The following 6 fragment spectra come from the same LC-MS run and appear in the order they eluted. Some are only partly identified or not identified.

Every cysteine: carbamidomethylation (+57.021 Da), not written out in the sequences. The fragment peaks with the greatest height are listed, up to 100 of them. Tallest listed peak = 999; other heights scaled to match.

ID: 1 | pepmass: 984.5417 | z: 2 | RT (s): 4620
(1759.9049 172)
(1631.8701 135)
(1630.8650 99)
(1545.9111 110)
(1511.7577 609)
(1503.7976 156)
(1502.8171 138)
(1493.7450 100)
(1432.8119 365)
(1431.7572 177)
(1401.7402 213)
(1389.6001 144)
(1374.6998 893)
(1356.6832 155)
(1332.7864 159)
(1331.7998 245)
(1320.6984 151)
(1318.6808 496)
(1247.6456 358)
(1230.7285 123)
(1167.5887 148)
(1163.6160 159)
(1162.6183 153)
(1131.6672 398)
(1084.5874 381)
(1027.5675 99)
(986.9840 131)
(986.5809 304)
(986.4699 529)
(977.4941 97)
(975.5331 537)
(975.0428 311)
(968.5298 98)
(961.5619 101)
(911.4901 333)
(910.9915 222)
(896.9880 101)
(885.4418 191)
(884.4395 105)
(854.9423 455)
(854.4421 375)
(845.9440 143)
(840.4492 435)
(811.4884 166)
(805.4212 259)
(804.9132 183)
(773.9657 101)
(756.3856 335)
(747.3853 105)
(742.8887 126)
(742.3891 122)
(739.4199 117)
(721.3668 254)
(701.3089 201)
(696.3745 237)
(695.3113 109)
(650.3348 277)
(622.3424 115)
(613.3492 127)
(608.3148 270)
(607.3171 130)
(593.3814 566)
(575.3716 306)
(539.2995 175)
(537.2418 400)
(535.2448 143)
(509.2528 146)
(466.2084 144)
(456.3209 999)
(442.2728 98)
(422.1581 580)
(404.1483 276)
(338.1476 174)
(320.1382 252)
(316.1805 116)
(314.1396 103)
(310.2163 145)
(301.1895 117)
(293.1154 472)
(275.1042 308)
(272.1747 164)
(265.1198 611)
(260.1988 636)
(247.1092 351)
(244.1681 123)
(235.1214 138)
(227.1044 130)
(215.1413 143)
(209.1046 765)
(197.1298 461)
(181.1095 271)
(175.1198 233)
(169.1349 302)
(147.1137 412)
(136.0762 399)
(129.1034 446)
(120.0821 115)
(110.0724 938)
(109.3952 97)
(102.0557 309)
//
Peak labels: a1 = 102.0557; imm(H) = 110.0724; y1-H2O = 129.1034; imm(Y) = 136.0762; y1 = 147.1137; int PV-CO = 169.1349; int PV = 197.1298; int LT = 215.1413; int HP = 235.1214; y2 = 260.1988; a2 = 265.1198; b2-H2O = 275.1042; b2 = 293.1154; int PVL = 310.2163; b3-H2O = 404.1483; b3 = 422.1581; y4 = 456.3209; b4 = 535.2448; y5 = 593.3814; b13-H2O++ = 747.3853; b13++ = 756.3856; b14++ = 804.9132; b14++ isotope = 805.4212; b15-NH3++ = 845.9440; b15++ = 854.4421; b15++ isotope = 854.9423; b16++ = 910.9915; b16++ isotope = 911.4901; y8 = 961.5619; prec-H2O++ = 975.0428; prec-NH3++ = 975.5331; y10 = 1131.6672; b10 = 1162.6183; b10 isotope = 1163.6160; y11 = 1230.7285; y12 = 1331.7998; b12-H2O = 1356.6832; b12 = 1374.6998; b13-H2O = 1493.7450; b13 = 1511.7577; y14 = 1545.9111
Peptide: EYELTTVGLRPDHPVLK via the M+1 peak
Match probability: 0.99

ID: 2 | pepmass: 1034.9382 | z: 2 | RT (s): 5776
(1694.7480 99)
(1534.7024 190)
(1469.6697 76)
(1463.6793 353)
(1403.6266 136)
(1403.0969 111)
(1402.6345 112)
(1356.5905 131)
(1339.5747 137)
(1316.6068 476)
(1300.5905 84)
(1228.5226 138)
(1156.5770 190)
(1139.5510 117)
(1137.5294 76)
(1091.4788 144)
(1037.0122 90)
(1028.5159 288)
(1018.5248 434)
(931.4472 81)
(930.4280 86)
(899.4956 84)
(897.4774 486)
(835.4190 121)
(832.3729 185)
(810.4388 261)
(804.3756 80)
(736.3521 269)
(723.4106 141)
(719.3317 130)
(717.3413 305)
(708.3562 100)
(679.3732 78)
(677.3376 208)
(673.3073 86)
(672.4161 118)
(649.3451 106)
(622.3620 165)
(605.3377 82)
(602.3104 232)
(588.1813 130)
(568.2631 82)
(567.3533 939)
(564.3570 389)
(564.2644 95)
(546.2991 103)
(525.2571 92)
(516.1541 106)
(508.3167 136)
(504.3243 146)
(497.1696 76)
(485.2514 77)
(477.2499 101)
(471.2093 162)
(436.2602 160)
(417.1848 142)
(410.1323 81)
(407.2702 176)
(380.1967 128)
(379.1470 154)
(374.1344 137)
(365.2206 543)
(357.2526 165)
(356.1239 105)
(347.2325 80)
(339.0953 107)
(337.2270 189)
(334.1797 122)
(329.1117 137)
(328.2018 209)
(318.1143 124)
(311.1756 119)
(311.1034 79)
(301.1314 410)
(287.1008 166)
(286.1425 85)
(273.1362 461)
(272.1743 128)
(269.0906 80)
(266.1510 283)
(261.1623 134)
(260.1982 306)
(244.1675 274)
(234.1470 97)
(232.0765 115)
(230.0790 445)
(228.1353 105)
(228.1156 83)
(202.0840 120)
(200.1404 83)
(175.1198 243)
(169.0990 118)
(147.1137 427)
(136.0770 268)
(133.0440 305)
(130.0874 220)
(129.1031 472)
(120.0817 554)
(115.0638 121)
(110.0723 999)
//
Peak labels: imm(F) = 120.0817; y1-H2O = 129.1031; y1-NH3 = 130.0874; imm(C(cam)) = 133.0440; y1 = 147.1137; a2 = 202.0840; b2 = 230.0790; y2 = 260.1982; b3-H2O = 269.0906; b3 = 287.1008; b4-H2O = 356.1239; b4 = 374.1344; int CAF = 379.1470; y3 = 407.2702; y4 = 508.3167; b5-H2O = 516.1541; b6-NH3 = 588.1813; y5-NH3 = 605.3377; y5 = 622.3620; y6 = 723.4106; y7 = 810.4388; y8 = 897.4774; y9 = 1028.5159; y10-NH3 = 1139.5510; y10 = 1156.5770; y11 = 1316.6068; y12 = 1463.6793; y13 = 1534.7024; y14 = 1694.7480
Peptide: NDGSCAFCQMSSTNTFLK via the M+1 peak
Match probability: 0.99

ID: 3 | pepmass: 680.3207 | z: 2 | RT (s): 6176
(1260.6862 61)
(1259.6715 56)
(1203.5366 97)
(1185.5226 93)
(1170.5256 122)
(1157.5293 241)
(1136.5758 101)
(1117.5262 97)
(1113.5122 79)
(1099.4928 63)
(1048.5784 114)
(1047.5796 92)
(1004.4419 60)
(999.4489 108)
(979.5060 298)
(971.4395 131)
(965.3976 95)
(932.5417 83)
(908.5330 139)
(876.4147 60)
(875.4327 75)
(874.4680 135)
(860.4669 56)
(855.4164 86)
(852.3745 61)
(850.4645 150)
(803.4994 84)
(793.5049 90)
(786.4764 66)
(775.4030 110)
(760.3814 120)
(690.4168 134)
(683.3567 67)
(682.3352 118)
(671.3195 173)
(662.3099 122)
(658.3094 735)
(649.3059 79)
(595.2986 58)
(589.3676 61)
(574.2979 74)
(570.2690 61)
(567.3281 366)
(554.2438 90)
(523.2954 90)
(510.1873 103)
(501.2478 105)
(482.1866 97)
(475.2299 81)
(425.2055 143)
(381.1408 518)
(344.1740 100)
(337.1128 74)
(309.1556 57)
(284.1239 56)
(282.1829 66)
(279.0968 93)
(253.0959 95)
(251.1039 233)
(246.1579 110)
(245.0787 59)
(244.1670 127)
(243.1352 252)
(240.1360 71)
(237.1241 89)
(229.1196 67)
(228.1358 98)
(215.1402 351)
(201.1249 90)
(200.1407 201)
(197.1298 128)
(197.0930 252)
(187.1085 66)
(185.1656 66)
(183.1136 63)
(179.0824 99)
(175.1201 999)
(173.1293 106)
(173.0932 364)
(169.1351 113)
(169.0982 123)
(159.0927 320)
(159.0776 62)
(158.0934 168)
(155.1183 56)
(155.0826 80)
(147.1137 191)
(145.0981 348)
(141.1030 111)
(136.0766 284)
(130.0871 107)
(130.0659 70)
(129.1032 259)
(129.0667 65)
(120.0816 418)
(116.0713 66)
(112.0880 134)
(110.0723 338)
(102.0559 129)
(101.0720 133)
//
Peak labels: imm(E) = 102.0559; imm(R-NH3) = 112.0880; imm(F) = 120.0816; a2 = 145.0981; b2-H2O = 155.0826; y1-NH3 = 158.0934; imm(W) = 159.0927; b2 = 173.0932; y1 = 175.1201; y2-NH3 = 344.1740; b4 = 381.1408; a5 = 482.1866; b5 = 510.1873; y4 = 595.2986; prec-H2O++ = 671.3195; y7 = 850.4645; b9 = 852.3745; y8 = 979.5060; b10 = 999.4489; y9-NH3 = 1099.4928; a11 = 1157.5293; y10-NH3 = 1170.5256; b11 = 1185.5226
Peptide: TAADEGVVSFWR plus a sodium ion in place of a proton (+21.982 Da), site not determined
Match probability: 0.90

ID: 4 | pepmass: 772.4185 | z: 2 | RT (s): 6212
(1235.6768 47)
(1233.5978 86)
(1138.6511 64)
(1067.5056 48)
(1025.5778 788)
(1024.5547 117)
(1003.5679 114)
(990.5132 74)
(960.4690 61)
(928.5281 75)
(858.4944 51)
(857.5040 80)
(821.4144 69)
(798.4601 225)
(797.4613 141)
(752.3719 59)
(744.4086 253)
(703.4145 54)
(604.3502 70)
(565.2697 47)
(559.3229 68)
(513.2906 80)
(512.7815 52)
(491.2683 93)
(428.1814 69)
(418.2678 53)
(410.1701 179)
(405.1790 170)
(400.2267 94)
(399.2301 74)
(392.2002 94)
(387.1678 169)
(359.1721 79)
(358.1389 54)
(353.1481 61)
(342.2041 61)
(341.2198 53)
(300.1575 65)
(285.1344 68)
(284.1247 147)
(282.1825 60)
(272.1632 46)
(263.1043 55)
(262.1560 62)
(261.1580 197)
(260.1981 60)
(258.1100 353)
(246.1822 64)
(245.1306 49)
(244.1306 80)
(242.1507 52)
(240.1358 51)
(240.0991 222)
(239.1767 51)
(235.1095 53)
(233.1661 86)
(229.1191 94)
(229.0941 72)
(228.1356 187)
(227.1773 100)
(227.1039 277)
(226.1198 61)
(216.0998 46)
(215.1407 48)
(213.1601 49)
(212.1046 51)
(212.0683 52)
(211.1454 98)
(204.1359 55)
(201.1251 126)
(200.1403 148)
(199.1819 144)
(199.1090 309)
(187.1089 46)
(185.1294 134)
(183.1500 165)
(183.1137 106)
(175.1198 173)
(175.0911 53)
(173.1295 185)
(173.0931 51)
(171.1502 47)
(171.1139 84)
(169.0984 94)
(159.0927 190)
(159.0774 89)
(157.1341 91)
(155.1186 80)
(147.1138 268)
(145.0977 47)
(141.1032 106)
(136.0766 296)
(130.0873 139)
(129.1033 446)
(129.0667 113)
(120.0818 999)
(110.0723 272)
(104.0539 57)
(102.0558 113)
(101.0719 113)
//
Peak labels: imm(Q) = 101.0719; a1 = 102.0558; imm(F) = 120.0818; y1 = 175.1198; int GAP = 226.1198; int IGG = 228.1356; b2-H2O = 240.0991; int AIG = 242.1507; b2 = 258.1100; int LPA = 282.1825; b3-H2O = 387.1678; b3 = 405.1790; y11++ = 513.2906; y5 = 559.3229; y8 = 744.4086; y10 = 928.5281; y11 = 1025.5778
Peptide: EQFLPAIGGAPSSLR via the M+1 peak
Match probability: 0.99

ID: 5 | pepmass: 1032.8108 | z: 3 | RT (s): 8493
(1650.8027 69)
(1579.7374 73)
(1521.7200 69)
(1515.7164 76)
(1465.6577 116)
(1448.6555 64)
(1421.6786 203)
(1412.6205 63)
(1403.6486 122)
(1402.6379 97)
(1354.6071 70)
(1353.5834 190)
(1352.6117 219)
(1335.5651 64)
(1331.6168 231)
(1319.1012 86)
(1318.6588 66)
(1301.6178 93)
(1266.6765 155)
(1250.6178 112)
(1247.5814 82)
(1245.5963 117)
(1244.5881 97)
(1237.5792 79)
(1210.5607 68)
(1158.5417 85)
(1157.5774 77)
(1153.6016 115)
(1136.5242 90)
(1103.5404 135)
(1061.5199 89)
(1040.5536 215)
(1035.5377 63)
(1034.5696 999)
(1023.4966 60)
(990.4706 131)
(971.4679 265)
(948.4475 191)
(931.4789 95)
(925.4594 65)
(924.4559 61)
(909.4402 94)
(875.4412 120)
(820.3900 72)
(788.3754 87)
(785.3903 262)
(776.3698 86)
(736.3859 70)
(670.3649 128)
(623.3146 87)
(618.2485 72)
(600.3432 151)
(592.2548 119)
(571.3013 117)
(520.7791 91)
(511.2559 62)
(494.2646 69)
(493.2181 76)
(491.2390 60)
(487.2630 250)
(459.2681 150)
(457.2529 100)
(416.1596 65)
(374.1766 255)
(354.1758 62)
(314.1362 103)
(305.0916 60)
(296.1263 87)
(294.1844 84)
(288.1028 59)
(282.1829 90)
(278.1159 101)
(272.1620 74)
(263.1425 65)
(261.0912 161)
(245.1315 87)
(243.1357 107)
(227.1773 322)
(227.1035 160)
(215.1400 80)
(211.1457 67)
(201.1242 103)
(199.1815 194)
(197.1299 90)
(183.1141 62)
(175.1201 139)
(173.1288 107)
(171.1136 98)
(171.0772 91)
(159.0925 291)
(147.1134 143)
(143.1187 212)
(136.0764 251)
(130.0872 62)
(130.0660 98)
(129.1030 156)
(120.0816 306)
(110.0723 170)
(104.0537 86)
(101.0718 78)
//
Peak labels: imm(Q) = 101.0718; imm(M) = 104.0537; imm(H) = 110.0723; imm(F) = 120.0816; a2 = 143.1187; imm(W) = 159.0925; b2 = 171.1136; y1 = 175.1201; b3 = 272.1620; y4 = 457.2529; y5 = 571.3013; y6 = 670.3649; y7 = 785.3903; y16++ = 924.4559; y8 = 971.4679; y10 = 1244.5881; y10 isotope = 1245.5963; y11 = 1331.6168; y12 = 1402.6379; y12 isotope = 1403.6486; y13 = 1515.7164
Peptide: GLTSTSESEMSHFNALASSWWDVNGPQR via the M+2 peak
Match probability: 0.55
Runners-up: GLTSTSESEMSHFN[+0.9840]ALASSWWDVNGPQR via the M+1 peak 0.35
Either deamidation, or the instrument picked a heavier isotope.

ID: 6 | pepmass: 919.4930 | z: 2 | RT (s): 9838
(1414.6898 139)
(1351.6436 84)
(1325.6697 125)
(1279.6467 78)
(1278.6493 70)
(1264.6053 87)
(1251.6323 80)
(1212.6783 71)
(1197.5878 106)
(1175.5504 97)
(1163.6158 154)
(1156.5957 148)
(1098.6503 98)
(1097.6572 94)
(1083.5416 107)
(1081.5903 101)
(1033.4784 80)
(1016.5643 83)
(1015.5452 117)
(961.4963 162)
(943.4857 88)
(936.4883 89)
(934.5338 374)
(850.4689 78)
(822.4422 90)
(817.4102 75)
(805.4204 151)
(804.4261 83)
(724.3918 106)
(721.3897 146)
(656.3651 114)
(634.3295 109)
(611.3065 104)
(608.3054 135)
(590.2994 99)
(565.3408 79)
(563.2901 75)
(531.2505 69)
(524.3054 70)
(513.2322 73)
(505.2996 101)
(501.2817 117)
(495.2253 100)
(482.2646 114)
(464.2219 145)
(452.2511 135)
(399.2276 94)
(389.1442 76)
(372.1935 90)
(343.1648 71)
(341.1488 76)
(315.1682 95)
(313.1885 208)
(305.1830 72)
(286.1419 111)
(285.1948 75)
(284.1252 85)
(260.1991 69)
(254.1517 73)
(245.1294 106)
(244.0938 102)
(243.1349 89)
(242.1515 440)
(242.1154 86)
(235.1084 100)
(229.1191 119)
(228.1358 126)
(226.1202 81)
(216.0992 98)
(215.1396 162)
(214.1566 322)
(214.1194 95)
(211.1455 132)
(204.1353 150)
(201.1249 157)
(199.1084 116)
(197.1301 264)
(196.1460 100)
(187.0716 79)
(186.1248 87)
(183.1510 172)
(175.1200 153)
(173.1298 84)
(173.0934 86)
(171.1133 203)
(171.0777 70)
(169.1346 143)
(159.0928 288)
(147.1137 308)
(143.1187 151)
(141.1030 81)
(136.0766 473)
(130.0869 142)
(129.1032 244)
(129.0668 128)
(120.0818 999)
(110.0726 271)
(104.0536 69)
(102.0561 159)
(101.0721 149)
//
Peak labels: a1 = 101.0721; imm(F) = 120.0818; y1-H2O = 129.1032; y1-NH3 = 130.0869; imm(Y) = 136.0766; y1 = 147.1137; y2-H2O = 186.1248; y2 = 204.1353; a2 = 214.1566; b2 = 242.1515; int DPA = 284.1252; int GID = 286.1419; y3 = 305.1830; b3-NH3 = 372.1935; y5 = 505.2996; y11 = 1163.6158; y12 = 1278.6493; y12 isotope = 1279.6467
Peptide: QIFGIDPADYLVSITGK via the M+1 peak
Match probability: 0.75

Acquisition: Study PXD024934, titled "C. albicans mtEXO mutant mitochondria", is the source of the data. Material from Candida albicans was analysed. Sample details: material: isolated mitochondria; extract: FASP trypsin digest. Proteins were subjected to digestion with trypsin. How were the spectra acquired? On LTQ Orbitrap Elite, using HCD.